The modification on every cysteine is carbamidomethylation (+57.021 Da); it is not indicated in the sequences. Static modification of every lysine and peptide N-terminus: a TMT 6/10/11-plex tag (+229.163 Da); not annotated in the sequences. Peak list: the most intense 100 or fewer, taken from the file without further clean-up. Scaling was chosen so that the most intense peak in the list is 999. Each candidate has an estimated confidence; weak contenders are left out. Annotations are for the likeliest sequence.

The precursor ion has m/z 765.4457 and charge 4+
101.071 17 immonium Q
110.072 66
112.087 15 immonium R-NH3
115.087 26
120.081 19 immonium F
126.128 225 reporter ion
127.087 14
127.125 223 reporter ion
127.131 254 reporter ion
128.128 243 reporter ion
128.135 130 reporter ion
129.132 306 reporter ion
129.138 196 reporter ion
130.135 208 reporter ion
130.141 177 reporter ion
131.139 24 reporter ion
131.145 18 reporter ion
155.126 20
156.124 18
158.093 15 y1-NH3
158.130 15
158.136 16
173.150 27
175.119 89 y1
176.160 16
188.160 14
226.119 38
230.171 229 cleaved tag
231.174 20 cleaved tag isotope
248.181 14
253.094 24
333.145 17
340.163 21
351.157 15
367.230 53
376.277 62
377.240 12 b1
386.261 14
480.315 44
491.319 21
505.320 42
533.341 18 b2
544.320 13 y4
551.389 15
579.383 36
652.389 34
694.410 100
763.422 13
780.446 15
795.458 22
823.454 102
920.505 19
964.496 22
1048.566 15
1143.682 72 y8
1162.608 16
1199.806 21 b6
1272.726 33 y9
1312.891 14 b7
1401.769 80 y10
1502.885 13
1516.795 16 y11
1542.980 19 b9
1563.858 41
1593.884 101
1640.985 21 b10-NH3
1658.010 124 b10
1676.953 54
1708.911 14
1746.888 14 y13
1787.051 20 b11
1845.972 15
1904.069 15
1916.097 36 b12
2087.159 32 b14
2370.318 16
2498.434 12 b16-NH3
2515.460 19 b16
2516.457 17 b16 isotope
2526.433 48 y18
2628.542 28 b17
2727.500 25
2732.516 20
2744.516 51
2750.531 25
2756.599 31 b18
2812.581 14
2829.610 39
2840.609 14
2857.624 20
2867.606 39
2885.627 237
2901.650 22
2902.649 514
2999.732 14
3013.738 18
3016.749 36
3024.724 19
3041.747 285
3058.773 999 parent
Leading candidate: FRPVLKLTEDEEGNAKLQQR
Conf.: high
Modified residues: only the fixed ones; Elemental formula: C127[13C]12H231N34[15N]3O39; Theoretical neutral mass: 3057.7544 Da; Mass error: -0.2 ppm; Explained intensity: 61%; Bonds covered: 13 of 19; Protein's organism: Homo sapiens

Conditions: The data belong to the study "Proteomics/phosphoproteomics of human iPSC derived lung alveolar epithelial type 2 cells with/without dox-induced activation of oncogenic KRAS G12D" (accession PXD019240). Source species: Homo sapiens. Sample conditions: strain: iPSC line with NKX2-1 GFP and SFTPC tdTomato reporters; material: iPSC-derived alveolar epithelial type 2 cells; genotype: doxycycline-inducible KRAS G12D in AAVS1; extract: whole proteome; tmt mix: doxycycline vs vehicle. enzyme=trypsin. Spectra were acquired on Q Exactive HF-X. Peaks come from MaxQuant's processed lists, in which most multiply charged fragments are given as 1+.